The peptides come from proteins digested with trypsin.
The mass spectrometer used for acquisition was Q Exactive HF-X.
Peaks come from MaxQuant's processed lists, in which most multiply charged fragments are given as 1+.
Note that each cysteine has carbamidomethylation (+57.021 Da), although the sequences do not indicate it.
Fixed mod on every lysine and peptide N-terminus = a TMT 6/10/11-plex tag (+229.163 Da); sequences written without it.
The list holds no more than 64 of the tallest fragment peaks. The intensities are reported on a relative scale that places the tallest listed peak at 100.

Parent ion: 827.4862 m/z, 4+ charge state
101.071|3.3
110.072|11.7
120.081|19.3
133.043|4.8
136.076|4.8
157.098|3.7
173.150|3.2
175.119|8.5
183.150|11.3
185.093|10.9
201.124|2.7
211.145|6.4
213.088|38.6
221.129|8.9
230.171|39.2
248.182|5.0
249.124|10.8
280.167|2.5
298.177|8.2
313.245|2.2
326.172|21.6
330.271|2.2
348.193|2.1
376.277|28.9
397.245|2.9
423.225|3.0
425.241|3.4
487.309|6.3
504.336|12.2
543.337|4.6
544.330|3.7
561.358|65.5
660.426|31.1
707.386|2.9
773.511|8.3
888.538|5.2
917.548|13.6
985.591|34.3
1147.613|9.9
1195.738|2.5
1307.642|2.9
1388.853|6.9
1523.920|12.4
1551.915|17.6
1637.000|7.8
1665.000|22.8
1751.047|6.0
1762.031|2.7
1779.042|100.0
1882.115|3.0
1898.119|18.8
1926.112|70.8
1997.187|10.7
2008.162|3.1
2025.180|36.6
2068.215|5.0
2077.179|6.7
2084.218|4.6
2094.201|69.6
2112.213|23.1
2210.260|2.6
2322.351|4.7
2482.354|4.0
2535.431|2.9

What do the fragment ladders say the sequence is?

The precursor at m/z 827.4862, charge 4+, has a neutral mass of 3305.916 Da.

From the C-terminus, the y series, with water plus one proton (19.018) as its origin:
y1 376.277: +357.259 = K(+229.16)
y2 504.336: +128.059 = Q
y3 561.358: +57.022 = G
y4 660.426: +99.068 = V
y5 773.511: +113.085 = L/I
y6 888.538: +115.027 = D
y7 985.591: +97.053 = P
y9 1195.738: +210.147 = a mass that would fit L/I + P
Gap from the last y ion to MH+: 2111.18 = an unassigned stretch

b fragments, read from the N-terminus, starting with one proton (1.007):
b? 917.548: +916.541 = an unassigned stretch
b? 1388.853: +471.305 = a mass that would fit K(+229.16) + N
b? 1551.915: +163.062 = Y
b? 1665.000: +113.085 = L/I
b? 1779.042: +114.042 = N
b? 1926.112: +147.070 = F
b? 2025.180: +99.068 = V
b? 2112.213: +87.033 = S
b? 2322.351: +210.138 = a mass that would fit L/I + P

These steps get as far as [gap 916.541][gap 471.305]YLNFVS[gap 210.138]PDLVGQK, leaving the gaps open. Leu and Ile weigh the same, so both are written L.

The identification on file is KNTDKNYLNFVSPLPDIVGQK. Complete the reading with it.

[TMT6plex]-K[TMT6plex]NTD accounts for the 916.541 gap (calc. 916.538).
K[TMT6plex]N accounts for the 471.305 gap (calc. 471.301).
PL accounts for the 210.138 gap (calc. 210.137).
Whole peptide: calculated 3305.916 Da, measured 3305.916.

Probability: 0.99
Ion assignments:
* 1779.042 = b9
* 1926.112 = b10
* 2094.201 = b12-H2O
* 561.358 = y3
* 230.171 = cleaved tag
* 213.088 = internal-PD
* 2025.180 = b11
* 985.591 = y7
* 660.426 = y4
* 376.277 = y1
* 2112.213 = b12
* 1665.000 = b8
* 326.172 = internal-LPD
* 120.081 = F immonium
* 1898.119 = a10
* 1551.915 = b7
* 917.548 = b4
* 1523.920 = a7
* 504.336 = y2
* 183.150 = internal-PL-CO
* 185.093 = internal-SP
* 1997.187 = a11
* 773.511 = y5
* 298.177 = internal-SPL
* 1637.000 = a8
* 1388.853 = b6
* 211.145 = internal-PL
* 487.309 = y2-NH3
* 1751.047 = a9
* 888.538 = y6
* 136.076 = Y immonium
* 2322.351 = b14
* 2084.218 = a12
* 544.330 = y3-NH3
* 157.098 = internal-VG
* 425.241 = internal-PDIV
* 101.071 = Q immonium
* 2008.162 = b11-NH3
* 423.225 = internal-PLPD
* 397.245 = internal-VSPL
* 1762.031 = b9-NH3
* 1195.738 = y9
* 280.167 = internal-SPL-H2O